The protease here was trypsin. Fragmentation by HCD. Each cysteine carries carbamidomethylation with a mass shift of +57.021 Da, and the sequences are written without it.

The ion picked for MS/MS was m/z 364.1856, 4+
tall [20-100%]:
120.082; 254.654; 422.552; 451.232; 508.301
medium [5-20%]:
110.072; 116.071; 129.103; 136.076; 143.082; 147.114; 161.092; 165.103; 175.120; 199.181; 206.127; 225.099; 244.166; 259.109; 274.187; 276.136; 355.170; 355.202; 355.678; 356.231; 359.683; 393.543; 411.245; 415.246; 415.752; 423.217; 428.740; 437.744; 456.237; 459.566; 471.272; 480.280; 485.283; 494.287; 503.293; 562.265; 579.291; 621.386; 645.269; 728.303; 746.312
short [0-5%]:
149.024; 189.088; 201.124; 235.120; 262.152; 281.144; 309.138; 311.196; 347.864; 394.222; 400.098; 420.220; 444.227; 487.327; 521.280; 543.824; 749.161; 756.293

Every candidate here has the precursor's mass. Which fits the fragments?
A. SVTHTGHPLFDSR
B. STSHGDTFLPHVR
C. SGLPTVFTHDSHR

Answer: B (STSHGDTFLPHVR).

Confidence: 99%
Fragment ions: 508.30 (y4+), 120.08 (F immonium), 254.65 (y4++), 422.55 (y11+++), 456.24 (y12+++), 411.25 (y3+), 175.12 (y1+), 393.54 (y10+++), 161.09 (a2+), 359.68 (precursor-H2O++++), 110.07 (H immonium), 225.10 (internal-SH), 274.19 (y2+), 206.13 (y3++), 621.39 (y5+), 189.09 (b2+), 394.22 (y3-NH3+), 235.12 (internal-PH), 521.28 (y9++), 311.20 (y5++)